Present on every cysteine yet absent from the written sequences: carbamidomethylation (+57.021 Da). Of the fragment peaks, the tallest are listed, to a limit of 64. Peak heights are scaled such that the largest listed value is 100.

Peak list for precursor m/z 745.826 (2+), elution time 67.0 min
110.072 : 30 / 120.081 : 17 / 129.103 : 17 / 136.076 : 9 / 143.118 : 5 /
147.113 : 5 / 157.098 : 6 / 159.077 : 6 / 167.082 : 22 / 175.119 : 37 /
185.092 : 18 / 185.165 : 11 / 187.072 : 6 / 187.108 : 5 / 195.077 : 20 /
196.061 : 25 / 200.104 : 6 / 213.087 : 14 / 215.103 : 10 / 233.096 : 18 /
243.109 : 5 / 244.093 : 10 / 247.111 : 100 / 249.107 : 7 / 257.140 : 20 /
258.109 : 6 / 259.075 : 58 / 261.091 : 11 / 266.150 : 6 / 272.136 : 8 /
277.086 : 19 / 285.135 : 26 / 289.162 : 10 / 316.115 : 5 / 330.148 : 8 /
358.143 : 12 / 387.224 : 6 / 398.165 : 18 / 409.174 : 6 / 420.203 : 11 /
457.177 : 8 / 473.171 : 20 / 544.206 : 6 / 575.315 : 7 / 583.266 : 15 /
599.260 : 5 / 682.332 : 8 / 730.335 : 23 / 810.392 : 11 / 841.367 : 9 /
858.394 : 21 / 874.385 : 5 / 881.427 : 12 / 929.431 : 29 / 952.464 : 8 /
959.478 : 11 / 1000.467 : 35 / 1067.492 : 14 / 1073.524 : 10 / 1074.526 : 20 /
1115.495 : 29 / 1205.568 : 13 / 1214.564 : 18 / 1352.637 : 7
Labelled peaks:
mz,ion
175.119,y1 +R
289.162,y2 +N
420.203,y3 +M
583.266,y4 +Y
730.335,y5 +F
858.394,y6 +Q
929.431,y7 +A
1000.467,y8 +A
1115.495,y9 +D
1214.564,y10 +V
277.086,b2 +EM(+15.99)
272.136,y2-NH3
841.367,y6-NH3
213.087,b2-CH4SO
259.075,b2-H2O
358.143,b3-H2O
473.171,b4-H2O
544.206,b5-H2O
258.109,internal DAA
120.081,imm. F
136.076,imm. Y
Matches:
1. EM(+15.99)VDAAQFYMNR (confident)
Modified residues: oxidation on M2
Molecular formula: C63H95N17O21S2
Cleavages seen: 10 of 11
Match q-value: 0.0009
Measured neutral mass: 1489.637 Da
Order not shown by the fragments: E1-M2

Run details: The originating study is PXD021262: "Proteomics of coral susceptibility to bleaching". The study asks how coral proteomes relate to susceptibility to thermal bleaching. Colonies of Montipora capitata were split in half; one half was heated to 30°C to induce bleaching while the other stayed at ambient 25°C, and samples were taken before bleaching and at time points through recovery. The sample: organism: Montipora capitata; material: coral tissue and skeletal matrix. Enzyme used for proteolysis: trypsin. The instrument in this experiment was Q Exactive; ions were fragmented by HCD.